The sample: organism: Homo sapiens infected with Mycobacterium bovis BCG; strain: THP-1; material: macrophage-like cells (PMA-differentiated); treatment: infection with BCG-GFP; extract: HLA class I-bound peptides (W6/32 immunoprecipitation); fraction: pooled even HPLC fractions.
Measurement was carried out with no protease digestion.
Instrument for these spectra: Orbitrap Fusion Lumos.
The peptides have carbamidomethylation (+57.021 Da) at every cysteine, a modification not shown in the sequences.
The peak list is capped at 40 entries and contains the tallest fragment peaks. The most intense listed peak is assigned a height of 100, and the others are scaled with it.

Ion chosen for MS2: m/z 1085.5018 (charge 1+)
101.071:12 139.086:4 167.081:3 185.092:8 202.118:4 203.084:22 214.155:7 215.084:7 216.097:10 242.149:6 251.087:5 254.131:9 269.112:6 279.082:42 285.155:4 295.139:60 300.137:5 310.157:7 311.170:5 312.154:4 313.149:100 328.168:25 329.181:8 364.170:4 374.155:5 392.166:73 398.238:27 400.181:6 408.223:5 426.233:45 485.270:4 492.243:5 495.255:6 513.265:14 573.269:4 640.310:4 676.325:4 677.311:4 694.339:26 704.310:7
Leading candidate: M[Oxidation]MIPSQISY
Certainty: weak
Close rivals: MM[Oxidation]IPSQISY, weak
Same sequence; the site is what is uncertain.
From protein: Eukaryotic translation initiation factor 4 gamma 1 (EIF4G1, Q04637)
Observed mass: 1084.495 Da
Matched peaks for the first candidate: 269.11 [y2], 694.34 [y6], 279.08 [b2], 392.17 [b3], 704.31 [b6], 492.24 [y4-H2O], 676.33 [y6-H2O], 677.31 [y6-NH3], 215.08 [b2-CH4SO], 328.17 [b3-CH4SO], 640.31 [b6-CH4SO], 251.09 [a2], 364.17 [a3], 295.14 [int. PSQ-H2O], 311.17 [int. SQI-H2O], 313.15 [int. PSQ], 329.18 [int. SQI], 426.23 [int. IPSQ], 513.27 [int. PSQIS], 101.07 [imm(Q)]